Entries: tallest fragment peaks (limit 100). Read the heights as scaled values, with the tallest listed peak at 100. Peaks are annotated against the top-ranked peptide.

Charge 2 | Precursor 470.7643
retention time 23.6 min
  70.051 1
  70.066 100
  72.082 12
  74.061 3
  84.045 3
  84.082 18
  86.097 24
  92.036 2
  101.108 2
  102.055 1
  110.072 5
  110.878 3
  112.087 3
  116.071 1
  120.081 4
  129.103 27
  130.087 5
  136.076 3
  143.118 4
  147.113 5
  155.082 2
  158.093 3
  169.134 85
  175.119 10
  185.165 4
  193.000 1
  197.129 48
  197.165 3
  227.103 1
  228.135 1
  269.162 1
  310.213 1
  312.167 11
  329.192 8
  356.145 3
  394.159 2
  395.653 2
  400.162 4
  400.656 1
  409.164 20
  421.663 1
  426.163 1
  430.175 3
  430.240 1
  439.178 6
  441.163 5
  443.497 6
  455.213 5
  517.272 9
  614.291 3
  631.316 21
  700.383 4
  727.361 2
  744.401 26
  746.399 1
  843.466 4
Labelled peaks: Imm-P 70.066, Imm-V 72.082, Imm-T 74.061, Imm-L/I 86.097, Imm-R-NH3 112.087, internal PG 155.082, y1-NH3 158.093, a2 169.134, y1 175.119, b2 197.129, internal IN 228.135, b3 310.213, y3-NH3 312.167, y3 329.192, y4 430.240, y5 517.272, y6-NH3 614.291, y6 631.316, y7 744.401, y8 843.466
Plausible peptides: {"PVINSTPGR": "99%"}
PTMs: none | Intensity explained: 70% | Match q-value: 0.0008 | Protein: Cell division cycle 5-like protein (CDC5L, Q99459) | Protein's organism: Homo sapiens | Observed mass: 939.514 Da | Order not fixed by the main ion series: P7-G8

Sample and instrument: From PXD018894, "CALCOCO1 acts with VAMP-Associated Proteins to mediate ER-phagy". The sample derives from Homo sapiens. Recorded for this sample: strain: Flp-In T-REx HEK293; material: cell lysate; genotype: stable expression of EGFP-CALCOCO1; treatment: bait: EGFP-CALCOCO1; extract: GFP immunoprecipitate. Digestion protease: trypsin. Fragmentation was carried out by HCD, with Q Exactive as the instrument.